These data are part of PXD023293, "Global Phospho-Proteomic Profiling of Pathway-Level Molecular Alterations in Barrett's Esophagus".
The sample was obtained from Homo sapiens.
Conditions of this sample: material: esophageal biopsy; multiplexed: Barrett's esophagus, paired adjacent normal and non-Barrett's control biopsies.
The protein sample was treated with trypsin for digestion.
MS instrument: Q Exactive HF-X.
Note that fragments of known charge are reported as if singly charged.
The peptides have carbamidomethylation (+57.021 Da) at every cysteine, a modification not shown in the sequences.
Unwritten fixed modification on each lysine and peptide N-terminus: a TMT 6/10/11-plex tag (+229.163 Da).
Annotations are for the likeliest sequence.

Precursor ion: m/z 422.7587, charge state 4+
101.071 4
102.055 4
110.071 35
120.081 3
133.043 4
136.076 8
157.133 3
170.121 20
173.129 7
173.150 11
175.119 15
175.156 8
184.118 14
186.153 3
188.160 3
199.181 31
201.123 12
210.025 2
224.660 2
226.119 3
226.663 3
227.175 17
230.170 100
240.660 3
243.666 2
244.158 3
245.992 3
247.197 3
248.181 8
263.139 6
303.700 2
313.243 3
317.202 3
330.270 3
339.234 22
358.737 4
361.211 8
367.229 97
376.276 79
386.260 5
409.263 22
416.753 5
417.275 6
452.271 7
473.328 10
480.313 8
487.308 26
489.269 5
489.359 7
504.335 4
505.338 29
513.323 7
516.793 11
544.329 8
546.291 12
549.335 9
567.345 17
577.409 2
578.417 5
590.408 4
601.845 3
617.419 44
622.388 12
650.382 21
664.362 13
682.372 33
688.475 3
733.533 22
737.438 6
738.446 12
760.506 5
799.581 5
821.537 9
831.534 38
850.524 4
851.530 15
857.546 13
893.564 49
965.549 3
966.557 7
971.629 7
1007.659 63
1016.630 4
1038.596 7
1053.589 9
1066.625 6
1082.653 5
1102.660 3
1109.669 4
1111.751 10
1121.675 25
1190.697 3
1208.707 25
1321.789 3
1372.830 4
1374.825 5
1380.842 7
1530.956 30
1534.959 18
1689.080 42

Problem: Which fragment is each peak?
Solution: 376.276 = y1+ +K, 733.533 = y2+ +K, 893.564 = y3+ +C, 1121.675 = y5+ +DL, 1208.707 = y6+ +S, 1321.789 = y7+ +L, 367.229 = b1+ +H, 184.118 = b1++, 480.313 = b2+ +L, 240.660 = b2++, 567.345 = b3+ +S, 682.372 = b4+ +D, 1190.697 = y6-H2O+, 549.335 = b3-H2O+, 664.362 = b4-H2O+, 339.234 = a1+, 110.071 = imm. H, 133.043 = imm. C(cam), 230.170 = whole tag

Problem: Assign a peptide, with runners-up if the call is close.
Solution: HLSDLCKK
Assignment confidence: near certain, 99%
Other contenders: none in contention

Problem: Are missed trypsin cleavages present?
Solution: 1, namely after K7.

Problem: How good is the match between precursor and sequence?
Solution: That is an error of -0.1 ppm, since the calculated m/z is 422.7588.

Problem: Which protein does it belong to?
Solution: Immunoglobulin J chain (JCHAIN, P01591), residues 86 to 93.

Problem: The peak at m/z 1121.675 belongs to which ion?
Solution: What appears at m/z 1121.675 is y5+, namely the last 5 residues (DLCKK), charge 1+.